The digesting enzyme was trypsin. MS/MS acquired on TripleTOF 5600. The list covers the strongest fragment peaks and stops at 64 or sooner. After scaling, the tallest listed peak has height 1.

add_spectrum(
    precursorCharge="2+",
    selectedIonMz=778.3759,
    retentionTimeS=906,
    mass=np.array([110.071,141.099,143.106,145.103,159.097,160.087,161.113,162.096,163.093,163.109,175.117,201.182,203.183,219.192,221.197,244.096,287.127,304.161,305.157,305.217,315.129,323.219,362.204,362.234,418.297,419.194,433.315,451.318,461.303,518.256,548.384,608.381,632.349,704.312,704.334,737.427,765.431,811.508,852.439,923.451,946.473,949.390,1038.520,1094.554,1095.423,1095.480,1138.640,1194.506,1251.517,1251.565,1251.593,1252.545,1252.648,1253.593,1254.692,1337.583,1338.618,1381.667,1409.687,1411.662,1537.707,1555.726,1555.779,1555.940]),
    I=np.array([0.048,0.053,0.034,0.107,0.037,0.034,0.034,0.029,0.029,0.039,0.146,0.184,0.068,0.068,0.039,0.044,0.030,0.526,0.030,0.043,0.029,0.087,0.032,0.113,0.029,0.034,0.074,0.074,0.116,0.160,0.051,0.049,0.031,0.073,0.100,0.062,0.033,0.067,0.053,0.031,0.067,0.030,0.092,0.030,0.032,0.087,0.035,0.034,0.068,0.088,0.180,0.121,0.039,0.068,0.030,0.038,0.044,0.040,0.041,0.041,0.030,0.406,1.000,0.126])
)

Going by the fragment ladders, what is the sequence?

For the precursor at m/z 778.3759 in charge state 2+, the neutral mass is 1554.737 Da.

y series | from C-terminus | start H2O + H+ (19.018):
y1 175.117: +156.099 = R
y2 304.161: +129.044 = E
y3 419.194: +115.033 = D
y4 518.256: +99.062 = V
y6 704.312: +186.056 = a gap (could be A + D, or E + G, in either order)
y? 1194.506: +490.194 = residues left unassigned
Going from the last y ion to the whole peptide (MH+): 361.24 = G with the terminal +304.21

Beginning at a proton (1.007), read the b ions from the N-terminus:
b1 362.234: +361.227 = G with the terminal +304.21
b2 461.303: +99.069 = V
b3 608.381: +147.078 = F
b4 737.427: +129.046 = E
b5 852.439: +115.012 = D
b? 1038.520: +186.081 = a gap (could be W, or A + D, or E + G, or S + V, in either order)
b? 1381.667: +343.147 = residues left unassigned
Last b ion to MH+ minus water: 156.07 = R

The steps fix [+304.2054]-GVFED<186.081>VDER, where a mass stands for residues that they leave open.

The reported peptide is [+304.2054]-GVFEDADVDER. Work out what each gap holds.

- AD: calculated 186.064, observed 186.081
Peptide mass: 1554.747 Da (calculated).

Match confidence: 99%
Explained peaks: 304.16 [y2] | 518.26 [y4] | 175.12 [y1] | 461.30 [b2] | 362.23 [b1] | 1038.52 [b7] | 1095.48 [y9] | 433.32 [a2] | 704.31 [y6] | 737.43 [b4] | 852.44 [b5] | 608.38 [b3] | 1381.67 [b10] | 1194.51 [y10] | 419.19 [y3]